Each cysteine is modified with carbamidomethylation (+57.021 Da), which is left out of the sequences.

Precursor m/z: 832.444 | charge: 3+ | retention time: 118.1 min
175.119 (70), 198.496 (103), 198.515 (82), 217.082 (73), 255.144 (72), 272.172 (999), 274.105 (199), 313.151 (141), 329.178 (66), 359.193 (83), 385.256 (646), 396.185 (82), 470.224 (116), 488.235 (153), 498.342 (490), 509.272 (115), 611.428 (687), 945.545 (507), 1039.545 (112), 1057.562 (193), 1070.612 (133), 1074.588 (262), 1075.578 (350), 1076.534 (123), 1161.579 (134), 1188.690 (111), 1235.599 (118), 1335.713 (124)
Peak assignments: y2 272.172, y5 611.428, y3 385.256, y8 945.545, y4 498.342, y9 1074.588, b3 274.105, y9-17 1057.562, b5 488.235, internal-PSQ 313.151, b11 1161.579, b5-18 470.224, b2 217.082, y2-17 255.144, y1 175.119
What it could be:
#1 TDGLTPSQLTFFLENGYLIIPR - 99%
Modifications: none | Monoisotopic mass: 2494.3108 Da | Intensity explained: 75% | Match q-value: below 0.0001 | From protein: Phytanoyl-CoA dioxygenase (SMACR_04372, A0A8S8ZDE0) | Species: Sordaria macrospora

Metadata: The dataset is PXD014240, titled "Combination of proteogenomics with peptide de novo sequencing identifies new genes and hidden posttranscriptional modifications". The sample originates from Sordaria macrospora. Experimental condition: strain: R19027 (wild type); genotype: wild type; genome: PRJNA391581; material: mycelium; time: 7 days; medium: BMM liquid medium; method: trypsin digestion, pH 8. The digesting enzyme was trypsin.